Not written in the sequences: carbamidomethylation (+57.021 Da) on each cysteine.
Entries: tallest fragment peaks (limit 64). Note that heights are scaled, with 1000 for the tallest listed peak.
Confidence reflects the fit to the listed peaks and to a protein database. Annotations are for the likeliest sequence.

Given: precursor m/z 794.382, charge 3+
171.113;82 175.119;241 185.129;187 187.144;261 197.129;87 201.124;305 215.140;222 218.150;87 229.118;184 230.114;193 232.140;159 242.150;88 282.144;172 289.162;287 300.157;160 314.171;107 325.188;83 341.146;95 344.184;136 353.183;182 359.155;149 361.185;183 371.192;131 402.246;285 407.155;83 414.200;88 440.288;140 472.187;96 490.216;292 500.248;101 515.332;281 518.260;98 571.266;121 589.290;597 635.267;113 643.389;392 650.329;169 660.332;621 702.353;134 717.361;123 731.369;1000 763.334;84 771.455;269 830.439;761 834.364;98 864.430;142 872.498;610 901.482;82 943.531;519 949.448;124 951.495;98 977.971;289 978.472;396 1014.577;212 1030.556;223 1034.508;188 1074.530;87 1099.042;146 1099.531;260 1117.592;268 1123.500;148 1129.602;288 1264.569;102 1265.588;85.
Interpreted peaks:
y1 175.12
y2 232.14
y3 361.19
y5 589.29
y6 660.33
y7 731.37
y8 830.44
y9 943.53
y10 1030.56
y11 1117.59
b3 230.11
b4 359.16
b7 702.35
b12 1264.57
b4-H2O 341.15
b5-H2O 472.19
b6-H2O 571.27
internal VA 171.11
internal LA 185.13
internal SI 201.12
internal VE 229.12
internal VAA 242.15
internal LAD 300.16
internal AAVE 371.19
Call: SAAEMVLADDNFSSIVAAVEEGR, 99%
Mods: none | Molecular formula: C100H161N27O38S | Backbone bonds with an ion: 13 of 22 | Protein's organism: Nasonia vitripennis | Residues the ladder does not order: S1-A3, M5-L7, A8-F12, V19-E20

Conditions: The sample was obtained from Nasonia vitripennis. The protein sample was treated with trypsin for digestion. Data acquired on Q Exactive HF.